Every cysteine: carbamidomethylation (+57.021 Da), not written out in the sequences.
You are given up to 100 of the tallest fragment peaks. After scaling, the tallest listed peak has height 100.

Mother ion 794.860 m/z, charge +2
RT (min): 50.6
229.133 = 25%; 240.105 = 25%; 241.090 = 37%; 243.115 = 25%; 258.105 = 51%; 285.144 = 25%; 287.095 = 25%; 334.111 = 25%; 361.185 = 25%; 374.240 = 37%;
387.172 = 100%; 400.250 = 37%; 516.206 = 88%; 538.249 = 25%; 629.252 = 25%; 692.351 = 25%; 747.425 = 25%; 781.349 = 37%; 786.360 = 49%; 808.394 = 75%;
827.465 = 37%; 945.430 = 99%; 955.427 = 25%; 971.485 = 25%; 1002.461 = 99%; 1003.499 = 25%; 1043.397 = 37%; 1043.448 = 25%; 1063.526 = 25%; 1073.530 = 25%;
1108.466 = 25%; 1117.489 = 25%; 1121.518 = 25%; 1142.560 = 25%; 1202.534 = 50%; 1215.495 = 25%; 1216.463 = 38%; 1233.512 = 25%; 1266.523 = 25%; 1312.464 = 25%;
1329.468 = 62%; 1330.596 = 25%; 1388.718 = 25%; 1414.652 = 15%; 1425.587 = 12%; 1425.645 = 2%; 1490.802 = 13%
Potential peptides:
- [-17.0265]-QFQEAGHFDGDNIK	confident, 99%
Modifications: cyclisation to pyroglutamate on the N-terminus; Formula: C70H97N19O24; Calculated mass: 1587.6954 Da; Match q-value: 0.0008; Neutral mass: 1587.705 Da; Order not fixed by the main ion series: Q1-F2, F8-D11, N12-K14
Explained peaks: y3 +NIK = 374.240; y7 = 808.394; y8 +H = 945.430; y9 +G = 1002.461; y11 +EA = 1202.534; y12 +Q = 1330.596; b3 +[-17.0265]-QFQ = 387.172; b4 +E = 516.206; b12-NH3 = 1312.464; b13-NH3 = 1425.587; int. EAG = 258.105; int. GDN = 287.095

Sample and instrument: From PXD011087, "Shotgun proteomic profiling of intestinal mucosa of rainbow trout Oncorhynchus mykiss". The biological material was derived from Oncorhynchus mykiss. Sample details: material: posterior intestinal mucosa; treatment: Yersinia ruckeri biotype 2 (A7959-11) bath exposure; time: 3 days post exposure; extract: FASP tryptic digest. Proteins were cut into peptides with trypsin. Instrument | TripleTOF 5600.